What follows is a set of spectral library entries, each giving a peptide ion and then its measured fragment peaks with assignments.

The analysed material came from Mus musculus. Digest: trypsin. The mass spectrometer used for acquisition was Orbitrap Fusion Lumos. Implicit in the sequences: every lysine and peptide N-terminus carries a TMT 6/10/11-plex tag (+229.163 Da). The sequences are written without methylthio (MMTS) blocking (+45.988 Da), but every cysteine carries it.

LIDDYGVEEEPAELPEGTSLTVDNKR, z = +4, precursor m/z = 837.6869
- 102.05 5 "imm. E"
- 136.08 5 "imm. Y"
- 141.10 7 "internal PA-CO"
- 169.10 14 "internal PA"
- 201.09 4 "internal AE"
- 230.17 7 "cleaved tag"
- 241.08 13 "internal EE-H2O"
- 259.09 13 "internal EE"
- 298.14 38 "internal EPA"
- 323.71 5 "y(3)^2+"
- 343.25 5 "b(1)"
- 383.23 5
- 411.22 10 "internal PAEL"
- 453.74 5
- 456.34 5 "b(2)"
- 503.28 4
- 571.37 9 "b(3)"
- 646.42 13 "y(3)"
- 660.38 15 "y(10)^2+"
- 686.39 30 "b(4)"
- 724.90 6 "y(11)^2+"
- 764.42 7 "y(12)-H2O^2+"
- 773.43 100 "y(12)^2+"
- 805.13 4
- 829.97 20 "y(13)^2+"
- 849.46 15 "b(5)"
- 894.49 10 "y(14)^2+"
- 906.48 75 "b(6)"
- 930.01 9 "y(15)^2+"
- 961.56 5 "y(6)"
- 977.55 9 "a(7)"
- 978.53 44 "y(16)^2+"
- 1005.55 36 "b(7)"
- 1034.55 4
- 1134.59 15 "b(8)"
- 1161.68 4 "y(8)"
- 1263.63 9 "b(9)"
- 1319.75 5 "y(10)"
- 1392.67 14 "b(10)"
- 1545.84 11 "y(12)"
Estimated confidence: confident, 99%